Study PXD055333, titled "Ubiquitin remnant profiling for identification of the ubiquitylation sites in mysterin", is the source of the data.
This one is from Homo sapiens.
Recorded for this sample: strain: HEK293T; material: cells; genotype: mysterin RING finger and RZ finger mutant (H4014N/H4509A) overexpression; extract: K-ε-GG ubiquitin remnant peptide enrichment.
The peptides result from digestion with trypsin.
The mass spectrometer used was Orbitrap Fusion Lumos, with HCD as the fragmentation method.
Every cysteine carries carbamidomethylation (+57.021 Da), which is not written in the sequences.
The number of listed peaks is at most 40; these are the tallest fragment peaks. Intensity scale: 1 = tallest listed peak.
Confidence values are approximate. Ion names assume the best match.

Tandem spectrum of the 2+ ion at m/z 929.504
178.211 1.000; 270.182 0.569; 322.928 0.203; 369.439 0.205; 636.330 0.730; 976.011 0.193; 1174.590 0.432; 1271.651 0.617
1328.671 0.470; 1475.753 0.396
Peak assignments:
y10: 1174.59
y11 +P: 1271.65
y11++: 636.33
y12 +G: 1328.67
y13 +F: 1475.75
b3 +GVL: 270.18
First choice: GVLLFGPPGTGK[GG]TLCAR 90%
Chemical formula: C82H136N24O23S | Theoretical neutral mass: 1856.9931 Da | Explained intensity: 67% | Bonds covered: 5 of 16 | From protein: 26S proteasome regulatory subunit 7 (PSMC2, P35998) | Stretches of unproven order: G1-L3, P8-R17